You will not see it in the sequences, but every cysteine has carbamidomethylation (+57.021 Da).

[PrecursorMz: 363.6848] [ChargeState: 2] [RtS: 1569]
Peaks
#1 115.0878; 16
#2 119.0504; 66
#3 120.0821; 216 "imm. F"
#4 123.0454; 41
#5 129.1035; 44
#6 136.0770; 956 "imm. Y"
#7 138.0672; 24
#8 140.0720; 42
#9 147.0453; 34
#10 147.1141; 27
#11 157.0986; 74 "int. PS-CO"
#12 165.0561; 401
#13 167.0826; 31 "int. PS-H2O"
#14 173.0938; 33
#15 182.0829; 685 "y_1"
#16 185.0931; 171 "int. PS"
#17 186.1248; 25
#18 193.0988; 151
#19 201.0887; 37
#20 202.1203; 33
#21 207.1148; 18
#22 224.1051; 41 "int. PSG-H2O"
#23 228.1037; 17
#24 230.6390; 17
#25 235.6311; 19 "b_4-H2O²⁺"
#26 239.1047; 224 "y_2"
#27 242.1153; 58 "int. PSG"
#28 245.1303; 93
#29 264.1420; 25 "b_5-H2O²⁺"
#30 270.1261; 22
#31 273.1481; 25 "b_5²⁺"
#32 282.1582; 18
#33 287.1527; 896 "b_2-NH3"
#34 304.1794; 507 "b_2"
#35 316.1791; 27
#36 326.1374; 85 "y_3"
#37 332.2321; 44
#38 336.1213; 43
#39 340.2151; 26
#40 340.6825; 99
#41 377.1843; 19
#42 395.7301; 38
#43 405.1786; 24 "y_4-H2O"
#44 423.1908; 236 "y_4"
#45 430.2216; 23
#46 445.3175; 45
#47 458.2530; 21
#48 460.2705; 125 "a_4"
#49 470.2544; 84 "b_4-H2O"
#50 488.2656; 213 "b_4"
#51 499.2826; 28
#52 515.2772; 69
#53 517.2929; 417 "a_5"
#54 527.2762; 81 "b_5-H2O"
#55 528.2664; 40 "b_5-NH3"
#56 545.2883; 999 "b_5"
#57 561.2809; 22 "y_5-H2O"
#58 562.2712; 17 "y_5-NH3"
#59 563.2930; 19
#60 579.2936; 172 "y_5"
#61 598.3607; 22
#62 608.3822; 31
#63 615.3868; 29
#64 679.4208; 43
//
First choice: FRPSGY 98%
Chemical formula: C34H47N9O9
Explained intensity: 78%
Source protein: Disintegrin and metalloproteinase domain-containing protein 30 (ADAM30, Q9UKF2)
Protein positions: 450-455
Organism: Homo sapiens
Stretches of unproven order: none

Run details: The sample is from Homo sapiens. Fragmentation | HCD.